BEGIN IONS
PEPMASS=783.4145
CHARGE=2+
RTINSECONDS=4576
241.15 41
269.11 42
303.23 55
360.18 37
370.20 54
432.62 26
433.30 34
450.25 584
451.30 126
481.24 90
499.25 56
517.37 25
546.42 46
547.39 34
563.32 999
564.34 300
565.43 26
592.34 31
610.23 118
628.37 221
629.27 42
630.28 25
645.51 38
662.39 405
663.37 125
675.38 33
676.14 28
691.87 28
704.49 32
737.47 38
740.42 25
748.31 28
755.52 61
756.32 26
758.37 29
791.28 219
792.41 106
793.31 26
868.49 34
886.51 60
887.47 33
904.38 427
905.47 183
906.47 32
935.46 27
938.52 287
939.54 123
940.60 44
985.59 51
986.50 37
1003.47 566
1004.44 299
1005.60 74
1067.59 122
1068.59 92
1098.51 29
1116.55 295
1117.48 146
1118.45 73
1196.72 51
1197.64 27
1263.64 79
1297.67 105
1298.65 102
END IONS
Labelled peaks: {"a2": 241.15, "b2": 269.11, "y2": 303.23, "b3": 370.20, "y3-NH3": 433.30, "y3": 450.25, "y3 isotope": 451.30, "b4-H2O": 481.24, "b4": 499.25, "y4": 563.32, "y4 isotope": 564.34, "b5-H2O": 610.23, "b5": 628.37, "b5 isotope": 629.27, "y5": 662.39, "y5 isotope": 663.37, "y6-NH3": 758.37, "b6": 791.28, "b6 isotope": 792.41, "b7-H2O": 886.51, "b7-H2O isotope": 887.47, "b7": 904.38, "b7 isotope": 905.47, "y7": 938.52, "y7 isotope": 939.54, "b8-H2O": 985.59, "b8-H2O isotope": 986.50, "b8": 1003.47, "b8 isotope": 1004.44, "y8": 1067.59, "y8 isotope": 1068.59, "b9-H2O": 1098.51, "b9": 1116.55, "b9 isotope": 1117.48, "y9": 1196.72, "y9 isotope": 1197.64, "b10": 1263.64, "y10": 1297.67, "y10 isotope": 1298.65}
Sequences that fit:
#1 [Delta:H(2)C(2)]-ELTEEYLVLFQR: 0.90
PTMs: an acetaldehyde adduct on the N-terminus
Theoretical neutral mass: 1564.8137 Da
Precursor mass error: +0.5 ppm
Backbone bonds with an ion: 9 of 11
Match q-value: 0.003
Protein: pyruvate, phosphate dikinase (TCDM_00696, V5BBD4)
Organism: Trypanosoma cruzi
Neutral mass: 1564.814 Da
Order not fixed by the main ion series: E1-L2, Q11-R12

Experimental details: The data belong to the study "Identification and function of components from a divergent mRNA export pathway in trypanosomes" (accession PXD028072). Source organism: Trypanosoma cruzi Dm28c. Conditions of this sample: strain: Dm28c; genotype: wild type. Protease: trypsin. Recorded on LTQ Orbitrap XL ETD. Fragment m/z values are accurate only to about 0.5.